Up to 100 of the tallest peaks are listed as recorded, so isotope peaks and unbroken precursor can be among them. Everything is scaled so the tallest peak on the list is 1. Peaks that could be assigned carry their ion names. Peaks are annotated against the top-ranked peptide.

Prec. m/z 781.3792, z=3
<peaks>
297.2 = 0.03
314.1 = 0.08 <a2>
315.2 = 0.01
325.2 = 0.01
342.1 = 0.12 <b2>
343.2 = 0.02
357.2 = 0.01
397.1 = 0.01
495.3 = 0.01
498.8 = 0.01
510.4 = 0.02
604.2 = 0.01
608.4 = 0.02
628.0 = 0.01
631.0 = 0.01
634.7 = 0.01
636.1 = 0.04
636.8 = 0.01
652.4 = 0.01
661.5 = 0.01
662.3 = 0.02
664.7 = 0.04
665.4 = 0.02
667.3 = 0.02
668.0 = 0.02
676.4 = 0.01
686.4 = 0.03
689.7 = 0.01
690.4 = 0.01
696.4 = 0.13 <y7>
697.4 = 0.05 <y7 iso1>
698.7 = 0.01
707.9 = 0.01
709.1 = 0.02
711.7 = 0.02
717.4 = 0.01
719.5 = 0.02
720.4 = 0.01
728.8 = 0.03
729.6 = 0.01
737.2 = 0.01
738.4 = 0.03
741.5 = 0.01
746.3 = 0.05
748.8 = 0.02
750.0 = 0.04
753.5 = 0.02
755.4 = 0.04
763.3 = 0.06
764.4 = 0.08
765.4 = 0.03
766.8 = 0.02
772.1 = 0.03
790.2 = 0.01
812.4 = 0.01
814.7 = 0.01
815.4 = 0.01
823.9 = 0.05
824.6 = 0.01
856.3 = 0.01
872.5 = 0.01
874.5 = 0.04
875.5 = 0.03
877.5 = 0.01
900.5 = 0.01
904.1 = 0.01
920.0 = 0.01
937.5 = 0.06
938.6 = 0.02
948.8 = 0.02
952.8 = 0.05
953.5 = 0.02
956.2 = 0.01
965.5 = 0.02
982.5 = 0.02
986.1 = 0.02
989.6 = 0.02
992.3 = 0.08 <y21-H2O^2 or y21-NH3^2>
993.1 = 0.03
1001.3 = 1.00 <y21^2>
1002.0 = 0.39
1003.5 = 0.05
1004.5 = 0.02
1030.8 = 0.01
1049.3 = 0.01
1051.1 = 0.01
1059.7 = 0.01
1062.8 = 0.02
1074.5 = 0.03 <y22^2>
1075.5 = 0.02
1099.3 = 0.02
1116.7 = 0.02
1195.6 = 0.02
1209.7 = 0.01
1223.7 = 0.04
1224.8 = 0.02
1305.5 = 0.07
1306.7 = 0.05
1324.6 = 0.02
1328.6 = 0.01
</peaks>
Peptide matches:
1. H(+57.02)FPPAAATDTAADAHDPARPGAK: possible, 55%
2. (+57.02)-HFPPAAATDTAADAHDPARPGAK: unlikely, 35%
These differ only in where the modification sits.
Protein match: Alpha-2-macroglobulin (A2M, Q7SIH1); Protein positions: 941-963; Protein's organism: Bos taurus

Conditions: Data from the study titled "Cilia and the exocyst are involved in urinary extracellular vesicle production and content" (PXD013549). Organism: Canis lupus familiaris. Experimental condition: strain: MDCK; material: extracellular vesicles from conditioned medium; medium: MEM with 5% exosome-depleted FBS; extract: ultracentrifugation pellet, tryptic digest. The digest was prepared with trypsin. These spectra were measured on LTQ Orbitrap Elite. Fragment m/z values are accurate only to about 0.5.